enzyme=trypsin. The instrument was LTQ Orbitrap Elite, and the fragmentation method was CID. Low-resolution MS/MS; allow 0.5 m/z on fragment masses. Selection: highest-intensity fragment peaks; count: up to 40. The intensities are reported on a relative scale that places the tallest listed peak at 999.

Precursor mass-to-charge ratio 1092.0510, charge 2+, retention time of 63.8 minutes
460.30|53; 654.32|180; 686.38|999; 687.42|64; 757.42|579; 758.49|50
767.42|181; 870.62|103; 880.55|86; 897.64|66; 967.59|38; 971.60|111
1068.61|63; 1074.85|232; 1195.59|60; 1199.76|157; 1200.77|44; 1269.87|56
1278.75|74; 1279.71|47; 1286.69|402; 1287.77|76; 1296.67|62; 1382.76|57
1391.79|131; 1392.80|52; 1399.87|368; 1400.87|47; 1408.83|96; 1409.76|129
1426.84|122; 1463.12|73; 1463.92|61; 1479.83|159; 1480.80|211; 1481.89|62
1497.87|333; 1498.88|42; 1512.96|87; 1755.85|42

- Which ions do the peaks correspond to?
  460.30 (y4), 686.38 (y6), 757.42 (y7), 870.62 (y8), 971.60 (y9), 1199.76 (y11), 1286.69 (y12), 1399.87 (y13), 1512.96 (y14), 1755.85 (y16), 897.64 (b8), 1426.84 (b13), 1497.87 (b14), 1068.61 (y10-NH3), 1382.76 (y13-NH3), 654.32 (b6-NH3), 767.42 (b7-NH3), 880.55 (b8-NH3), 967.59 (b9-NH3), 1195.59 (b11-NH3), 1296.67 (b12-NH3), 1408.83 (b13-H2O), 1409.76 (b13-NH3), 1479.83 (b14-H2O), 1480.80 (b14-NH3), 687.42 (y6 iso1), 758.49 (y7 iso1), 1200.77 (y11 iso1), 1287.77 (y12 iso1), 1400.87 (y13 iso1), 1481.89 (b14-NH3 iso1), 1498.88 (b14 iso1)

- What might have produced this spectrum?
  QGIENEILSNNTLAPEDAVR 0.99

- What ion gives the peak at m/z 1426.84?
  m/z 1426.84: b13, the first 13 residues (QGIENEILSNNTL), charge 1+.